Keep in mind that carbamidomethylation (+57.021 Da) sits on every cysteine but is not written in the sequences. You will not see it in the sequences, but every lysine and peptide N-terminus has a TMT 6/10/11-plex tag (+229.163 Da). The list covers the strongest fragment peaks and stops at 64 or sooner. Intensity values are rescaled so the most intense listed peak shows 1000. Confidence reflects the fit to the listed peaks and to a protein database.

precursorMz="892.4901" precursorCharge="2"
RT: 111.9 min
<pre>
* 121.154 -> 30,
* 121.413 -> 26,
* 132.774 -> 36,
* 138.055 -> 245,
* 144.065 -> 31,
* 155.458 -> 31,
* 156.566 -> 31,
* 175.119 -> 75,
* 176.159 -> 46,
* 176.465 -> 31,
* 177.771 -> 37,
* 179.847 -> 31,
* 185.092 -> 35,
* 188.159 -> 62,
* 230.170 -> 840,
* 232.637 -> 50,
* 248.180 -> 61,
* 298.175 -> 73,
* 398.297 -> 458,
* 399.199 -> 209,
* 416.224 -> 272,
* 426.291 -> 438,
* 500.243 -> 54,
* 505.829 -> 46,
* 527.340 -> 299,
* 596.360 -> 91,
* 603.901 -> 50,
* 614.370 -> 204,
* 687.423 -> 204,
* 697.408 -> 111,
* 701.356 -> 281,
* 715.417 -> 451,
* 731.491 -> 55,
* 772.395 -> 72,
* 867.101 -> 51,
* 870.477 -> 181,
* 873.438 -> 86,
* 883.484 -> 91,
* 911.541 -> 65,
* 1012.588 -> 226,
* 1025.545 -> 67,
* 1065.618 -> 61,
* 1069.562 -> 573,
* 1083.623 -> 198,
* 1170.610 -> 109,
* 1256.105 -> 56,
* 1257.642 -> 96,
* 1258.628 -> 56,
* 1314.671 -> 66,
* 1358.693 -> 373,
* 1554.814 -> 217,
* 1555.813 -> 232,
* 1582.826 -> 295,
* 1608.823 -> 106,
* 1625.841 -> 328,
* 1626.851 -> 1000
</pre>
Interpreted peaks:
y_1 +R	175.119
y_4 +PSG	416.224
y_7 +PST	701.356
y_8 +A	772.395
y_9 +T	873.438
y_11 +PV	1069.562
y_12 +T	1170.610
y_13 +S	1257.642
y_14 +T	1358.693
b_2 +PV	426.291
b_3 +T	527.340
b_4 +S	614.370
b_5 +T	715.417
b_7 +PV	911.541
b_8 +T	1012.588
b_9 +A	1083.623
y_4-NH3	399.199
y_5-NH3	500.243
b_4-H2O	596.360
b_5-H2O	697.408
b_9-H2O	1065.618
a_2	398.297
a_5	687.423
precursor-H2O^2	883.484
internal PS	185.092
internal TPV	298.175
whole tag	230.170
ID: PVTSTPVTAPSTPSGR
Certainty: 0.99
Could also be: none close
Modified residues: only the fixed ones | Elemental formula: C74[13C]4H131N20[15N]O26 | Theoretical neutral mass: 1782.9679 Da | Precursor error: -1.2 ppm | Intensity explained: 63% | Bonds covered: 9 of 15 | Source protein: Mucin-5AC (MUC5AC, P98088) | Species: Homo sapiens | Peptide ends: one end was not made by the enzyme | Residues whose order the peaks leave open: P1-V2, P6-V7, P10-T12, P13-G15

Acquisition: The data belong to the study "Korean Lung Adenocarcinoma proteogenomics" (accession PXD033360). Species sampled: Homo sapiens. Conditions of this sample: material: lung tissue; clinical group: never-smoker lung adenocarcinoma without EGFR or ALK alteration; extract: tryptic peptides, high-pH reversed-phase fraction, global proteome; fraction: 20. Digestion of the proteins employed trypsin. The instrument in this experiment was Q Exactive; ions were fragmented by HCD.